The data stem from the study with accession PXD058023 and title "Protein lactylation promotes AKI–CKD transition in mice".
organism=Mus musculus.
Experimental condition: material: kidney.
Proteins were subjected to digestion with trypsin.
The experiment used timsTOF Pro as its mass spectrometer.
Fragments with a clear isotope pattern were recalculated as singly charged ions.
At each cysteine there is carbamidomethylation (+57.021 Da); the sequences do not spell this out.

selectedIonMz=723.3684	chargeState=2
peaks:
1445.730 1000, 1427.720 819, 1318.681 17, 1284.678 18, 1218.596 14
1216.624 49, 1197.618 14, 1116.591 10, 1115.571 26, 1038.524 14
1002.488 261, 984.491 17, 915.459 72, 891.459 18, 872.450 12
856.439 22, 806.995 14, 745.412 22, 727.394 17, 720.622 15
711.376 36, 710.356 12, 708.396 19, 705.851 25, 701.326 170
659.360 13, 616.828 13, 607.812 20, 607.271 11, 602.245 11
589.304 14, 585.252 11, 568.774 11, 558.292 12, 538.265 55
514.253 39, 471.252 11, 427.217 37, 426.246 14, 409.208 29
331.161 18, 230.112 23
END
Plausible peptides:
1. QTTISK(hib)YFSER (fairly high)
PTMs: hydroxyisobutyrylation on K6
Calculated mass: 1444.7198 Da
Error: +1.7 ppm
Cleavages seen: 6 of 10
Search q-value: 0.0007
Neutral mass: 1444.722 Da
Specificity: one end was not made by the enzyme
Labelled peaks: y4 at 538.265, y5 at 701.326, y6 at 915.459, y7 at 1002.488, y8 at 1115.571, y8++ at 558.292, y9 at 1216.624, b2 at 230.112, b3 at 331.161, b6 at 745.412, y7-H2O at 984.491, b4-NH3 at 427.217, b5-NH3 at 514.253, b6-H2O at 727.394, b7-NH3 at 891.459, b8-NH3 at 1038.524, precursor at 1445.730